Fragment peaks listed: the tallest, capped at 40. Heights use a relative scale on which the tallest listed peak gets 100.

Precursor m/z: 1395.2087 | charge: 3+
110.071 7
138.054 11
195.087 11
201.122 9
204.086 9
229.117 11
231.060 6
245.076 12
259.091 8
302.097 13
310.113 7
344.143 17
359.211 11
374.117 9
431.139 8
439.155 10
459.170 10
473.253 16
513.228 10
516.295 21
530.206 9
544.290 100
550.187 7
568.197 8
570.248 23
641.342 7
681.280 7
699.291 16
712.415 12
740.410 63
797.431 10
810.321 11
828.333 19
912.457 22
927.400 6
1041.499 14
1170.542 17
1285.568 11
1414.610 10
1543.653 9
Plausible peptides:
  [TMT6plex]-EGGAPVGDEEDEEADDLDLDDAEEDDS[Phospho]DVEEGHDEL: fairly confident
PTMs: a TMT 6/10/11-plex tag on the N-terminus and phosphorylation on S27
Error: +2.9 ppm
Intensity explained: 93%
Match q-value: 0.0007
Protein match: Protein disulfide-isomerase (p4hb, A0A0R4IPV5)
Taxon: Danio rerio
Precursor neutral mass: 4182.604 Da
Residues the ladder does not order: A14-D28, H33-L36
Fragment annotation: 513.23 = y_4, 570.25 = y_5, 699.29 = y_6, 828.33 = y_7, 927.40 = y_8, 359.21 = b_1, 473.25 = b_3, 544.29 = b_4, 641.34 = b_5, 740.41 = b_6, 797.43 = b_7, 912.46 = b_8, 1041.50 = b_9, 1170.54 = b_10, 1285.57 = b_11, 1414.61 = b_12, 1543.65 = b_13, 681.28 = y_6-H2O, 810.32 = y_7-H2O, 516.30 = a_4, 712.42 = a_6, 195.09 = internal GH, 201.12 = internal DL-CO, 229.12 = internal DL, 231.06 = internal DD, 245.08 = internal DE, 259.09 = internal EE, 302.10 = internal GDE, 310.11 = internal GHD, 344.14 = internal DDL, 374.12 = internal DEE, 431.14 = internal GDEE, 439.16 = internal EGHD, 459.17 = internal DDLD, 110.07 = Imm-H

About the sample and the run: The sample is from Danio rerio. Conditions of this sample: material: liver; extract: IMAC phosphopeptide enrichment; tmt mix: wild type and elovl6 knockout livers. Cleavage enzyme: trypsin. Peptides were fragmented with HCD and the spectra were recorded on Q Exactive Plus.